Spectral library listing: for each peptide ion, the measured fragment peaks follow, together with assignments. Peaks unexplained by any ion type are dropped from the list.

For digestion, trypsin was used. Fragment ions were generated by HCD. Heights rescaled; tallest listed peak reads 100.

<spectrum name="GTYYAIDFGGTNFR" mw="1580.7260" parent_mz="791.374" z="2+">
<peaks>
  <p m_z="159.0771" intensity="4" ion="b2"/>
  <p m_z="175.1200" intensity="15" ion="y1"/>
  <p m_z="207.1131" intensity="5" ion="int YA-CO"/>
  <p m_z="235.1083" intensity="10" ion="int YA"/>
  <p m_z="265.1179" intensity="4" ion="int TY"/>
  <p m_z="299.1399" intensity="22" ion="int YY-CO"/>
  <p m_z="304.1299" intensity="54" ion="b3-H2O"/>
  <p m_z="322.1406" intensity="13" ion="b3"/>
  <p m_z="322.1854" intensity="7" ion="y2"/>
  <p m_z="327.1369" intensity="14" ion="int YY"/>
  <p m_z="398.1720" intensity="11" ion="int YYA"/>
  <p m_z="436.2349" intensity="4" ion="y3"/>
  <p m_z="457.2140" intensity="4" ion="y8²⁺"/>
  <p m_z="485.1983" intensity="4" ion="b4"/>
  <p m_z="528.2424" intensity="8" ion="a5"/>
  <p m_z="537.2844" intensity="5" ion="y4"/>
  <p m_z="538.2311" intensity="15" ion="b5-H2O"/>
  <p m_z="556.2438" intensity="5" ion="b5"/>
  <p m_z="594.2966" intensity="8" ion="y5"/>
  <p m_z="634.3060" intensity="4" ion="y6-NH3"/>
  <p m_z="651.3214" intensity="49" ion="y6"/>
  <p m_z="798.3912" intensity="75" ion="y7"/>
  <p m_z="895.4082" intensity="5" ion="y8-H2O"/>
  <p m_z="896.4030" intensity="6" ion="y8-NH3"/>
  <p m_z="913.4171" intensity="100" ion="y8"/>
  <p m_z="1026.5020" intensity="75" ion="y9"/>
  <p m_z="1097.5411" intensity="73" ion="y10"/>
  <p m_z="1260.5975" intensity="33" ion="y11"/>
  <p m_z="1423.6448" intensity="4" ion="y12"/>
</peaks>
</spectrum>
Probability: 99%

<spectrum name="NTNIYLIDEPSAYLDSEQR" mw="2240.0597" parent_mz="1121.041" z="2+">
<peaks>
  <p m_z="175.1198" intensity="7" ion="y1"/>
  <p m_z="199.0722" intensity="10" ion="b2-NH3"/>
  <p m_z="200.1389" intensity="7" ion="int NI-CO"/>
  <p m_z="216.0983" intensity="92" ion="b2"/>
  <p m_z="228.1340" intensity="5" ion="int NI"/>
  <p m_z="277.1552" intensity="4" ion="int IY"/>
  <p m_z="303.1774" intensity="11" ion="y2"/>
  <p m_z="329.1819" intensity="8" ion="int TNI"/>
  <p m_z="330.1392" intensity="29" ion="b3"/>
  <p m_z="391.1977" intensity="10" ion="int NIY"/>
  <p m_z="415.2330" intensity="13" ion="a4"/>
  <p m_z="425.2126" intensity="7" ion="b4-H2O"/>
  <p m_z="426.2018" intensity="8" ion="b4-NH3"/>
  <p m_z="443.2260" intensity="43" ion="b4"/>
  <p m_z="504.2807" intensity="6" ion="int NIYL"/>
  <p m_z="519.2548" intensity="36" ion="y4"/>
  <p m_z="578.2950" intensity="7" ion="a5"/>
  <p m_z="588.2881" intensity="6" ion="b5-H2O"/>
  <p m_z="589.2645" intensity="13" ion="b5-NH3"/>
  <p m_z="606.2886" intensity="25" ion="b5"/>
  <p m_z="634.2832" intensity="10" ion="y5"/>
  <p m_z="701.3627" intensity="9" ion="b6-H2O"/>
  <p m_z="702.3478" intensity="14" ion="b6-NH3"/>
  <p m_z="719.3685" intensity="13" ion="b6"/>
  <p m_z="747.3563" intensity="10" ion="y6"/>
  <p m_z="910.4229" intensity="8" ion="y7"/>
  <p m_z="1165.5521" intensity="100" ion="y10"/>
  <p m_z="1276.5968" intensity="8" ion="y11-H2O"/>
  <p m_z="1294.6036" intensity="45" ion="y11"/>
  <p m_z="1409.6229" intensity="72" ion="y12"/>
  <p m_z="1522.7051" intensity="60" ion="y13"/>
  <p m_z="1635.7990" intensity="49" ion="y14"/>
  <p m_z="1798.8444" intensity="41" ion="y15"/>
  <p m_z="1911.9127" intensity="7" ion="y16"/>
</peaks>
</spectrum>
Probability: 99%

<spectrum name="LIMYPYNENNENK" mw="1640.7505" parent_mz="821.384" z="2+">
<peaks>
  <p m_z="199.1807" intensity="66" ion="a2"/>
  <p m_z="217.1380" intensity="3" ion="int IM-CO"/>
  <p m_z="227.1758" intensity="100" ion="b2"/>
  <p m_z="233.1289" intensity="11" ion="int YP-CO"/>
  <p m_z="245.1304" intensity="4" ion="int IM"/>
  <p m_z="261.1230" intensity="5" ion="int YP"/>
  <p m_z="261.1561" intensity="7" ion="y2"/>
  <p m_z="267.1161" intensity="26" ion="int MY-CO"/>
  <p m_z="295.1126" intensity="7" ion="int MY"/>
  <p m_z="358.2163" intensity="21" ion="b3"/>
  <p m_z="408.1960" intensity="4" ion="int IMY"/>
  <p m_z="561.2473" intensity="29" ion="y9²⁺"/>
  <p m_z="618.2838" intensity="12" ion="y5"/>
  <p m_z="642.7776" intensity="7" ion="y10²⁺"/>
  <p m_z="747.3273" intensity="7" ion="y6"/>
  <p m_z="1024.4315" intensity="15" ion="y8"/>
  <p m_z="1103.4758" intensity="6" ion="y9-H2O"/>
  <p m_z="1104.4598" intensity="18" ion="y9-NH3"/>
  <p m_z="1121.4869" intensity="96" ion="y9"/>
  <p m_z="1267.5311" intensity="4" ion="y10-NH3"/>
  <p m_z="1284.5457" intensity="20" ion="y10"/>
  <p m_z="1398.5558" intensity="4" ion="y11-NH3"/>
  <p m_z="1415.5834" intensity="15" ion="y11"/>
</peaks>
</spectrum>
Probability: 99%